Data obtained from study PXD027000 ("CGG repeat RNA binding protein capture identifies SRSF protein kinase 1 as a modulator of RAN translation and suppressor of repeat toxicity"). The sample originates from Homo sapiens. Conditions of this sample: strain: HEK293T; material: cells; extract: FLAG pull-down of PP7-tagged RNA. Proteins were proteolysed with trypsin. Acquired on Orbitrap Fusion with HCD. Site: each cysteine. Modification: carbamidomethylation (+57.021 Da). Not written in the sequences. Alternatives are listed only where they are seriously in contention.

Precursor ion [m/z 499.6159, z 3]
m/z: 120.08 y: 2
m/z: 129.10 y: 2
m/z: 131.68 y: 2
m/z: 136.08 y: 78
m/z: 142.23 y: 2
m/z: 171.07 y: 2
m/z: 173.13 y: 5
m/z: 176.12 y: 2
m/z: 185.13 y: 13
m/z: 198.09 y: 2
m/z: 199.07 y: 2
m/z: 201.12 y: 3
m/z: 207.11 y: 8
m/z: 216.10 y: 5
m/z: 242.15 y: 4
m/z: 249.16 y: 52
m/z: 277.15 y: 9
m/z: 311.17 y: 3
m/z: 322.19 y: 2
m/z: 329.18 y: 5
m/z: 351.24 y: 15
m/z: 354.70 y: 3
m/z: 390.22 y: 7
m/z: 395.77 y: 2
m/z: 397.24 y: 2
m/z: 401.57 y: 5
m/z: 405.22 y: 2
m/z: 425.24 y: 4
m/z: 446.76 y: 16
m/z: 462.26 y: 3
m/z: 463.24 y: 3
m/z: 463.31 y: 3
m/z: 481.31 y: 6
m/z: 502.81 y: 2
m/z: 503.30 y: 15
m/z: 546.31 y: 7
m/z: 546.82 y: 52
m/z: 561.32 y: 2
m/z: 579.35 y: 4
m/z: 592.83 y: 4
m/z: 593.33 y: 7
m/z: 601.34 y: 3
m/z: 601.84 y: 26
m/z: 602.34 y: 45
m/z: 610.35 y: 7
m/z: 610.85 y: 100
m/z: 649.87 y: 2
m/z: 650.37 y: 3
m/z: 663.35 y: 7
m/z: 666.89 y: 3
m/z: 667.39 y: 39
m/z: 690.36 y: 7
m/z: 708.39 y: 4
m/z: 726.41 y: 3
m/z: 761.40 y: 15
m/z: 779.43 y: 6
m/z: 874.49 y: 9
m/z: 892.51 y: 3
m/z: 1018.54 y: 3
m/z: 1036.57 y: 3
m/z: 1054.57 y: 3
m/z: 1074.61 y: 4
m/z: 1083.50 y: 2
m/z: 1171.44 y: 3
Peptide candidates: {"YLQSLLAEVER(+10)R(+10)": "99%"}
Modifications: a heavy SILAC label on R11 and a heavy SILAC label on R12 | Formula: C53[13C]12H109N11[15N]8O20 | Species: Homo sapiens | Neutral mass: 1495.826 Da | Stretches of unproven order: V9-E10
Fragment annotation: 136.08 is immonium Y, 173.13 is internal SL-CO, 176.12 is y2^2, 185.13 is y1, 198.09 is internal QS-H2O, 201.12 is internal SL, 216.10 is internal QS, 242.15 is internal LQ, 249.16 is a2, 277.15 is b2, 311.17 is internal LQS-H2O, 329.18 is internal LQS, 351.24 is y2, 354.70 is y5^2, 390.22 is y6^2, 405.22 is b3, 446.76 is y7^2, 503.30 is y8^2, 546.82 is y9^2, 579.35 is y4, 601.84 is y10-H2O^2, 602.34 is y10-NH3^2, 610.85 is y10^2, 667.39 is y11^2, 708.39 is y5, 779.43 is y6, 874.49 is y7-H2O, 892.51 is y7, 1074.61 is y9-H2O